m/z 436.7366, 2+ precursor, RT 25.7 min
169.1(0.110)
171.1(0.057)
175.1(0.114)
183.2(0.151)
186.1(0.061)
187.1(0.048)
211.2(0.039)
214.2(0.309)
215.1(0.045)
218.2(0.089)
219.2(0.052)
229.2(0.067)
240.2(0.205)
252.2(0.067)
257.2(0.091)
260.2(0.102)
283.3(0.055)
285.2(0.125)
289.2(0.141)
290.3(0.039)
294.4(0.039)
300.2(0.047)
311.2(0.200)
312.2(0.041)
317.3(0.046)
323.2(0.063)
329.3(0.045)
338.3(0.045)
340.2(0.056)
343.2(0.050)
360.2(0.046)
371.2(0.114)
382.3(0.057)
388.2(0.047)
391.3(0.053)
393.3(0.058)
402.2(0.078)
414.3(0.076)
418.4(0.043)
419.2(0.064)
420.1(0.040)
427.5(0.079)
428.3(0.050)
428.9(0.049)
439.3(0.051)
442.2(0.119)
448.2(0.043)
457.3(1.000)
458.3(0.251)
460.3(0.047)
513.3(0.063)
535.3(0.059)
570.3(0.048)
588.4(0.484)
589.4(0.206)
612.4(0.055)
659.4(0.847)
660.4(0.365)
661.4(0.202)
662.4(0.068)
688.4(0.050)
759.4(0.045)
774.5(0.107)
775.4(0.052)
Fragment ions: a(3) (186.1); b(3) (214.2); y(2) (218.2); a(4) (257.2); b(4) (285.2); y(3) (289.2); y(4)-NH3 (343.2); y(4) (360.2); a(5) (388.2); y(5) (457.3); y(5) 13C (458.3); b(6) (513.3); y(6) (588.4); y(6) 13C (589.4); y(7) (659.4); y(7) 13C (660.4)
Call: GGVAMPAAAK
Match probability: 0.99
Close rivals: n/a
PTMs: none; Calculated mass: 871.4586 Da; Bonds covered: 6 of 9; Neutral mass: 871.459 Da; Stretches of unproven order: G1-V3, A9-K10

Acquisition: Protein cleavage by trypsin. Spectra were recorded on Orbitrap Fusion Lumos using HCD fragmentation. MS2 resolution: low (0.5 m/z tolerance).